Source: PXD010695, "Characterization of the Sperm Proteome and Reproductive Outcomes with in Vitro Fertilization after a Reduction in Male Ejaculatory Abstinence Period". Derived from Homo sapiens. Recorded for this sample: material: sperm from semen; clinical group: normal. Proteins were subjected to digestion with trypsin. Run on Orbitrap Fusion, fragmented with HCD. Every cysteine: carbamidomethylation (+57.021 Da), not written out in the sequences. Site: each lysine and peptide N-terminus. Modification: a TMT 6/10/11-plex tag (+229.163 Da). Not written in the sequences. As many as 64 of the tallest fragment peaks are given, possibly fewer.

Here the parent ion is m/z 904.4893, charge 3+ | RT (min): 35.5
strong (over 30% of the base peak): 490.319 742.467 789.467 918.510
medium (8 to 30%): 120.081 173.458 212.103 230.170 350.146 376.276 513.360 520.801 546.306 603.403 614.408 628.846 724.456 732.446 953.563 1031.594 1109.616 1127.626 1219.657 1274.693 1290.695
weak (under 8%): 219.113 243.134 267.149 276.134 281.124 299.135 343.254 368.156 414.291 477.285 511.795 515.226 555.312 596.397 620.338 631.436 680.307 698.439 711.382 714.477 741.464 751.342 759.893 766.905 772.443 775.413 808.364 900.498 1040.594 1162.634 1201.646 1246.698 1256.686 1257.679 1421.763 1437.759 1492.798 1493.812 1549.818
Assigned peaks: 120.081 (immonium F) | 212.103 (int. PN) | 219.113 (int. FA) | 230.170 (cleaved tag) | 243.134 (int. LE) | 276.134 (int. FAG) | 281.124 (int. PNS-H2O) | 299.135 (int. PNS) | 343.254 (b1) | 376.276 (y1) | 414.291 (b2) | 490.319 (y2) | 513.360 (b3) | 596.397 (b4-H2O) | 603.403 (y3) | 614.408 (b4) | 680.307 (int. PNSSFF) | 724.456 (b5-H2O) | 732.446 (y4) | 742.467 (b5) | 772.443 (y5-NH3) | 789.467 (y5) | 900.498 (y6-H2O) | 918.510 (y6) | 953.563 (b7) | 1031.594 (y7) | 1040.594 (b8) | 1109.616 (b9-H2O) | 1127.626 (b9) | 1162.634 (y8) | 1201.646 (y9-H2O) | 1219.657 (y9) | 1246.698 (a10) | 1256.686 (b10-H2O) | 1257.679 (b10-NH3) | 1274.693 (b10) | 1290.695 (y10) | 1421.763 (b11) | 1437.759 (y11) | 1492.798 (b12) | 1493.812 (b12 iso1) | 1549.818 (b13)
Sequences that fit:
#1 LAVTQPNSSFFAGMLEGELNK, probability 99%
Modifications: only the fixed ones; Chemical formula: C116[13C]8H197N27[15N]2O36S; Calculated mass: 2710.4406 Da; Precursor mass error: +2.0 ppm; Share of listed intensity explained: 82%; Cleavages seen: 19 of 20; Species: Homo sapiens; Neutral mass: 2710.446 Da; Order taken from the database: P6-N7